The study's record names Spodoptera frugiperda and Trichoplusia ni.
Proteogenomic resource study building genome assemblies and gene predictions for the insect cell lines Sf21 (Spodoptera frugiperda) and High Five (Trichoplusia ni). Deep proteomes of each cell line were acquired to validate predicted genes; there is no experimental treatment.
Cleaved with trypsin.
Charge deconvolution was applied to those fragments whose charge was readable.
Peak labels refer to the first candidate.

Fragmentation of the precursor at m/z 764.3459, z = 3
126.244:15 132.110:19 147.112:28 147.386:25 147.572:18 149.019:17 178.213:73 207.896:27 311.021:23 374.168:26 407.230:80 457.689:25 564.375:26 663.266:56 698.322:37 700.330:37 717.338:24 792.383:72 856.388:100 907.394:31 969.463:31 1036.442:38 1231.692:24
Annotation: y8 = 856.388, y3 = 407.230, b5 = 663.266, b8 = 1036.442, y9 = 969.463, b7 = 907.394, y1 = 147.112, int EPF = 374.168
Likeliest peptide: KEM[+15.9949]EEPFEASQIGSSAM[+15.9949]PYK (90%)
Precursor error: +1.1 ppm
Share of listed intensity explained: 46%
Bond coverage: 7 of 19
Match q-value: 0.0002
Residues the ladder does not order: K1-E5, P6-F7, A9-Q11, G13-M17, P18-Y19